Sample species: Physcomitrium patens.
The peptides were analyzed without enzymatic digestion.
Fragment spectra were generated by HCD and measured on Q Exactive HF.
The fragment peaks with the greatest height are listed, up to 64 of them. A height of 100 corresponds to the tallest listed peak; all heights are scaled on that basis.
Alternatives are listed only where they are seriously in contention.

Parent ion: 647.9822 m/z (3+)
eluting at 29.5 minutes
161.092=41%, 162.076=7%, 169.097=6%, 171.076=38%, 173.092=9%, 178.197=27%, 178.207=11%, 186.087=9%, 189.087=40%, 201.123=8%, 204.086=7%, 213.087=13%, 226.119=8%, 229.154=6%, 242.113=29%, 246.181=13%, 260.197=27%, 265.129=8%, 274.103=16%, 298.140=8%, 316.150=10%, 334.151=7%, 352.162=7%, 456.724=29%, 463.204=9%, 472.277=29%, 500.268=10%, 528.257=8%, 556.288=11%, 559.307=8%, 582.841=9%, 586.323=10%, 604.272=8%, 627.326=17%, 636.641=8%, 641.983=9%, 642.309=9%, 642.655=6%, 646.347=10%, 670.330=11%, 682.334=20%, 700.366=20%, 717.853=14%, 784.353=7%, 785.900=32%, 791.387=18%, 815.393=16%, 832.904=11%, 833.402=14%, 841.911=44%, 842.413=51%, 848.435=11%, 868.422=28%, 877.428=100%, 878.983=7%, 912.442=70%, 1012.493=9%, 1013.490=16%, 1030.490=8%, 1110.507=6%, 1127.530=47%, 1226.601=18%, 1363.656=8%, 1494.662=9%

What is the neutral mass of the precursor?
The expression (m/z − 1.00728) × 3 evaluates to 1940.925 Da.

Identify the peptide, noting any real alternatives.
STATFAHVNTPDNNPDLK
Confidence: 0.99
Alternatives: none in contention

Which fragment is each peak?
260.197: y2
472.277: y4
586.323: y5
700.366: y6
912.442: y8
456.724: y8++
1013.490: y9
1226.601: y11
1363.656: y12
682.334: y12++
717.853: y13++
791.387: y14++
841.911: y15++
877.428: y16++
189.087: b2
1030.490: b10
784.353: b15++
832.904: y15-H2O++
833.402: y15-NH3++
868.422: y16-H2O++
171.076: b2-H2O
242.113: b3-H2O
1012.493: b10-H2O
161.092: a2
641.983: parent-H2O+++
642.309: parent-NH3+++
173.092: internal-TA
213.087: internal-PD
842.413: y15++ iso1

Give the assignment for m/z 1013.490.
The ion y9 gives the peak at m/z 1013.490; it corresponds to the last 9 residues (TPDNNPDLK), charge 1+.

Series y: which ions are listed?
y2, y4, y5, y6, y8, y9, y11, y12, y13, y14, y15 and y16.

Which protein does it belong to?
Uncharacterized protein (LOC112278814, A0A2K1L0W8), residues 59 to 76 (shared; other genes: 1).